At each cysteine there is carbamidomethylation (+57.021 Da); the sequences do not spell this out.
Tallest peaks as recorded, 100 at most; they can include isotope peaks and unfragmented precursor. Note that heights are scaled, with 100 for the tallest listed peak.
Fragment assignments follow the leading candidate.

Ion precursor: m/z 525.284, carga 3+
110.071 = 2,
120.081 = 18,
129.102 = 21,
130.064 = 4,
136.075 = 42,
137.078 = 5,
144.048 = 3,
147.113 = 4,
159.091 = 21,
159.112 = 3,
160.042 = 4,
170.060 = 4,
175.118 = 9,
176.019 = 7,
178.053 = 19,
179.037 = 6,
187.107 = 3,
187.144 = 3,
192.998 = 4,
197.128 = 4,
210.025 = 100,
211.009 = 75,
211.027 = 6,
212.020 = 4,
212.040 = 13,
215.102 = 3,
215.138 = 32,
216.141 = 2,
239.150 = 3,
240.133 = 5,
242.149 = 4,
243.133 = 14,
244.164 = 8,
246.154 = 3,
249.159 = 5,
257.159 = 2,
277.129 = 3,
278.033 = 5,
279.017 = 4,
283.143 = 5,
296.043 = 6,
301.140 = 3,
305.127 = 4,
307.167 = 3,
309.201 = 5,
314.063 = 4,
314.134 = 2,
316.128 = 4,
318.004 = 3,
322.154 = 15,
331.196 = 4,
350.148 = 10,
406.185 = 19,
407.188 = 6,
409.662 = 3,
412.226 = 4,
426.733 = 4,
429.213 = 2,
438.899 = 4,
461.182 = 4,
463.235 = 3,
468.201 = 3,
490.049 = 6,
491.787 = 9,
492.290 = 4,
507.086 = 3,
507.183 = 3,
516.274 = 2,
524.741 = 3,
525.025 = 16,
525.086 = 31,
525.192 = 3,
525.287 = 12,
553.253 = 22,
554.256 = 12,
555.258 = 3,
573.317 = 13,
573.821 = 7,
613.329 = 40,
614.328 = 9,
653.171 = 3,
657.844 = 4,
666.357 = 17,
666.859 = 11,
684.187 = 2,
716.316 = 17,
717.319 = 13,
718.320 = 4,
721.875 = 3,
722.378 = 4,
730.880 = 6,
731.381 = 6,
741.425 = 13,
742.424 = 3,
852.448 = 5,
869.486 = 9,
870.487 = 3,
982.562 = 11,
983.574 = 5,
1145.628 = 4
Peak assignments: {"147.113": "y1 +K", "244.164": "y2 +P", "331.196": "y3 +S", "516.274": "y5 +GQ", "613.329": "y6 +P", "307.167": "y6^2+", "741.425": "y7 +K", "869.486": "y8 +Q", "982.562": "y9 +L", "491.787": "y9^2+", "1145.628": "y10 +Y", "573.317": "y10^2+", "666.357": "y11^2+ +W", "730.880": "y12^2+ +E", "243.133": "b2 +LE", "429.213": "b3 +W", "129.102": "y1-18", "852.448": "y8-17", "426.733": "y8-17^2+", "657.844": "y11-17^2+", "721.875": "y12-18^2+", "215.138": "a2", "463.235": "WYL internal", "136.075": "imm(Y)", "159.091": "imm(W)", "137.078": "imm(Y) 13C", "216.141": "a2 13C", "492.290": "y9^2+ 13C", "573.821": "y10^2+ 13C", "614.328": "y6 13C", "666.859": "y11^2+ 13C", "722.378": "y12-18^2+ 13C", "731.381": "y12^2+ 13C", "742.424": "y7 13C", "870.487": "y8 13C", "983.574": "y9 13C"}
Match: LEWYLQKPGQSPK - confident, 99%
Modifications: none | Formula: C74H112N18O20 | Theoretical neutral mass: 1572.8300 Da | Explained intensity: 38% | Bond coverage: 11 of 12 | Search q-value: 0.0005 | Measured neutral mass: 1572.830 Da | Termini: one end was not made by the enzyme | Order taken from the database: G9-Q10

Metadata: Species in the dataset: Homo sapiens and Mus musculus. Digestion was done with trypsin. The instrument was Q Exactive.